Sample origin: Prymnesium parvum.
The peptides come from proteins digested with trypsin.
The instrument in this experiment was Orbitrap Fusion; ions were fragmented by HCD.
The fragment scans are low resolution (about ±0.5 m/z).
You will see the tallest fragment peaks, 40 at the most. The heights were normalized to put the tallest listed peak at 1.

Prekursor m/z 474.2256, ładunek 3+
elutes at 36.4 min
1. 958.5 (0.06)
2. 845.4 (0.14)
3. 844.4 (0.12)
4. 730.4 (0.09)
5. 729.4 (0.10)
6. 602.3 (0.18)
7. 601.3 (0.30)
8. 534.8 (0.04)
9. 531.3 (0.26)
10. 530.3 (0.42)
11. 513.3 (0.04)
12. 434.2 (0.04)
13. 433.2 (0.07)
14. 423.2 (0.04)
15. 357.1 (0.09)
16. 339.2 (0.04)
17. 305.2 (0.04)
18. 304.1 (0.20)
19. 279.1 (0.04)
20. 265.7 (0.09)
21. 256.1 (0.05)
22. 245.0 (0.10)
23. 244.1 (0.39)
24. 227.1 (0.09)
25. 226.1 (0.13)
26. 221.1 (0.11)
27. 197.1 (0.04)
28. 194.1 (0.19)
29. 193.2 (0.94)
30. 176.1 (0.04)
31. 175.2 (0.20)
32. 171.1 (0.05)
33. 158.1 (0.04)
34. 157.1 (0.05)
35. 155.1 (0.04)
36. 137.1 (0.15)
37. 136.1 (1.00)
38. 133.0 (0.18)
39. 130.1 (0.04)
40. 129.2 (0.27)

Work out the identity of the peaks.
* 175.2 = y1
* 304.1 = y2
* 433.2 = y3
* 530.3 = y4
* 265.7 = y4++
* 601.3 = y5
* 729.4 = y6
* 244.1 = y6+++
* 844.4 = y7
* 423.2 = y7++
* 221.1 = b2
* 157.1 = y1-H2O
* 513.3 = y4-NH3
* 193.2 = a2
* 136.1 = imm(Y)

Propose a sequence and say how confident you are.
GYDQIDKAPEER
Conf.: 0.99

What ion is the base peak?
m/z 136.1 represents imm(Y), namely the immonium ion of tyrosine.

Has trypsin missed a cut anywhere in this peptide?
1 missed: after K7.